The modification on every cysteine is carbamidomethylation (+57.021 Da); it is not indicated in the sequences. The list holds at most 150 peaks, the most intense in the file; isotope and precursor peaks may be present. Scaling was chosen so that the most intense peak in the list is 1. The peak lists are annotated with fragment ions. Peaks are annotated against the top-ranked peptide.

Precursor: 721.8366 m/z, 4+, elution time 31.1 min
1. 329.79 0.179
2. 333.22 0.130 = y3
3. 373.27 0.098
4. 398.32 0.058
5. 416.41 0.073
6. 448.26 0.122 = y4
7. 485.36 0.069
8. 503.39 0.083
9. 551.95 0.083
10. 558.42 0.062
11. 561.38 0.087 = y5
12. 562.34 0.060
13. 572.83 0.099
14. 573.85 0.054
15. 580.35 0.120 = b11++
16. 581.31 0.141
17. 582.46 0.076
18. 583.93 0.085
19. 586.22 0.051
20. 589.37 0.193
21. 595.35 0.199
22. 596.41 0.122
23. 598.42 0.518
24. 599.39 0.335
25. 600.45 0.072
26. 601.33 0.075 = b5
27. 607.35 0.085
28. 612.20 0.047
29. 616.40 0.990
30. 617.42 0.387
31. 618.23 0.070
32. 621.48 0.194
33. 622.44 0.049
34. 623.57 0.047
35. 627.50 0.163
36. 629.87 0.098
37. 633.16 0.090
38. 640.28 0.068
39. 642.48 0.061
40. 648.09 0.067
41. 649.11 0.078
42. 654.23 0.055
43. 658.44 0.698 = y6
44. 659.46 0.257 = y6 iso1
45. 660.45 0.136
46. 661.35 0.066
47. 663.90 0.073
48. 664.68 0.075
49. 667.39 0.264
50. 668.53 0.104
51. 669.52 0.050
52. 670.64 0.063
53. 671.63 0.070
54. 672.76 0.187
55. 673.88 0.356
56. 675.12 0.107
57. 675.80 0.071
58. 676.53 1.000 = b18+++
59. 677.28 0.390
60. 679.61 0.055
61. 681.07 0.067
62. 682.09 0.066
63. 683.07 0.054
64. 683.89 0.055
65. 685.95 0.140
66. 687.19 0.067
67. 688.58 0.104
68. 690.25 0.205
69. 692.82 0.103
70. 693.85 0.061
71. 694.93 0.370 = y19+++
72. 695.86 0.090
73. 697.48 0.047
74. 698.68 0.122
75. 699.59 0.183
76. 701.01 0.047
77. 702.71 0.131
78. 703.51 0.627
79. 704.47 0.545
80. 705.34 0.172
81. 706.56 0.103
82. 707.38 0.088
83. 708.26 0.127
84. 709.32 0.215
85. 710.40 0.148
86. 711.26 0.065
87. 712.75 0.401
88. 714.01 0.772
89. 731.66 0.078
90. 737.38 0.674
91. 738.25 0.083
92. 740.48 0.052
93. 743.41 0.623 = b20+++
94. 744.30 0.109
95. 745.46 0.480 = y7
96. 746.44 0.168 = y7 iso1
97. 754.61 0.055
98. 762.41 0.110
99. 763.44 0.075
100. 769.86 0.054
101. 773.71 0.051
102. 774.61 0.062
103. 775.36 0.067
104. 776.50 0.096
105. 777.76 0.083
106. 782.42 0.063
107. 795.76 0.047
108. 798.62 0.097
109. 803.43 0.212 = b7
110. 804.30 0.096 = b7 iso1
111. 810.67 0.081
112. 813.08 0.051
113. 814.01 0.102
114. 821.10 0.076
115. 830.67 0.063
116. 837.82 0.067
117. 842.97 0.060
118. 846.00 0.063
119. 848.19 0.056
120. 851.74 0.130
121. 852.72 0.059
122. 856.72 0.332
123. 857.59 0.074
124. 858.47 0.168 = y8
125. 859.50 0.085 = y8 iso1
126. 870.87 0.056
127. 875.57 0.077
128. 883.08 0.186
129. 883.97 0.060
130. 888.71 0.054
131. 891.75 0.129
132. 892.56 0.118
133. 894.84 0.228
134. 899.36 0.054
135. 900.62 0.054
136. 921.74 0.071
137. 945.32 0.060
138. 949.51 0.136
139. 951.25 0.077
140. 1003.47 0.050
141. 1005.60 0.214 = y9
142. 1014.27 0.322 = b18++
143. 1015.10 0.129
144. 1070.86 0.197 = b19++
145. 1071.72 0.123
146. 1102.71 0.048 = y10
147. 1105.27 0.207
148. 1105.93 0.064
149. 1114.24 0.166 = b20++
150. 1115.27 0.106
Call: AEREDSDGQGNHRENSPFLSPLDASR
Posterior probability: 99%
Alternatives: none in contention
Modified residues: none
Precursor mass error: +1.4 ppm
Share of listed intensity explained: 25%
Bonds covered: 11 of 25
Source protein: Solute carrier family 12 member 4 (Slc12a4, Q63632)
Location: 32-57
Taxon: Rattus norvegicus
Measured neutral mass: 2883.317 Da

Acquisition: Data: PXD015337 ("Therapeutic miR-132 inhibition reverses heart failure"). Organism of origin: Rattus norvegicus. Sample details: material: neonatal rat cardiomyocytes, membrane protein fraction. The protease here was trypsin. MS/MS acquired on Orbitrap Fusion Lumos. Fragment tolerance: 0.5 m/z.